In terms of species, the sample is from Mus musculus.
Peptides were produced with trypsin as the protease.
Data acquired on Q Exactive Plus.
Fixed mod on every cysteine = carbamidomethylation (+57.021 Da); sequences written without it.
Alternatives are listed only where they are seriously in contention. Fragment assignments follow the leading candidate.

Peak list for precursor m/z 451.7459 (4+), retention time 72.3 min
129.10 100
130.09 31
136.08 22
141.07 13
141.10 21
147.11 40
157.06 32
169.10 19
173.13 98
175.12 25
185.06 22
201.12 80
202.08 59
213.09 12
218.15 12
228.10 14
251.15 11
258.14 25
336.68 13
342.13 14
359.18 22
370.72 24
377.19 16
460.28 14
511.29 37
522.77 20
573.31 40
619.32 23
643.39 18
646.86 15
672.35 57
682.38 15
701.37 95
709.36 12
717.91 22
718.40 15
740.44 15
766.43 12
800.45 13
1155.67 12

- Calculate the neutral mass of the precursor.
  Computed: 1802.954 Da. Method: (m/z − 1.00728) × 4.

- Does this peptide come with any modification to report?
  Nope.

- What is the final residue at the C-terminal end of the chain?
  It is lysine (K).

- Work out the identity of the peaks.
  y1-18: 129.10
y2-17: 201.12
b2: 202.08
y6: 672.35
y1: 147.11
y14^3+: 511.29
y1-17: 130.09
int PAAHLE: 619.32
y13^2+: 717.91
b2-17: 185.06
int PAAH: 377.19
y11^2+: 646.86
y12^2+: 682.38
int PDE: 342.13
y4: 460.28
y6^2+: 336.68
y7: 800.45
y10: 1155.67
y14^2+: 766.43
y2: 218.15

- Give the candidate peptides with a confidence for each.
  SNAPAAHLEIKPDELAK [secure]

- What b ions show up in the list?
  b2.